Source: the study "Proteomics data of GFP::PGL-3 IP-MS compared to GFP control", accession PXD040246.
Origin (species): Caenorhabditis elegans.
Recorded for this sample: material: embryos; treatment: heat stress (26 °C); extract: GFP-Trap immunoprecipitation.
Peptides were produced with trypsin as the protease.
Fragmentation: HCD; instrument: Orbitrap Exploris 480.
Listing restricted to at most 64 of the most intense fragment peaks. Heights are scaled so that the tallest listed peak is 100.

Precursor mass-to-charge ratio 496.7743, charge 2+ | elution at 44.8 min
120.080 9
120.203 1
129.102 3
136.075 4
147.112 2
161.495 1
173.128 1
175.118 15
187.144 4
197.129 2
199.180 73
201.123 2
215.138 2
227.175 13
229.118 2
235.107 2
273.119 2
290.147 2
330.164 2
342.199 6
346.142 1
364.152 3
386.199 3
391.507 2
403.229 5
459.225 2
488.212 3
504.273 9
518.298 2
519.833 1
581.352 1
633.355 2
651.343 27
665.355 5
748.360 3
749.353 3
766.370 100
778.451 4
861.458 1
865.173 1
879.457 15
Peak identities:
175.118 y1 +R
290.147 y2 +D
403.229 y3 +L
504.273 y4 +T
651.343 y5 +F
766.370 y6 +D
879.457 y7 +I
227.175 b2 +LI
342.199 b3 +D
273.119 y2-NH3
386.199 y3-NH3
748.360 y6-H2O
749.353 y6-NH3
199.180 a2
187.144 TL-CO internal
197.129 TL-H2O internal
201.123 ID-CO internal
215.138 TL internal
229.118 ID internal
330.164 TLD internal
364.152 DFT internal
120.080 immonium F
Interpretation: LIDFTLDR
Match probability: 99%
Other possibilities: none
Modified residues: none
Calculated mass: 991.5338 Da
Mass error: +0.2 ppm
Cleavages seen: 7 of 7
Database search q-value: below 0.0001
Observed mass: 991.534 Da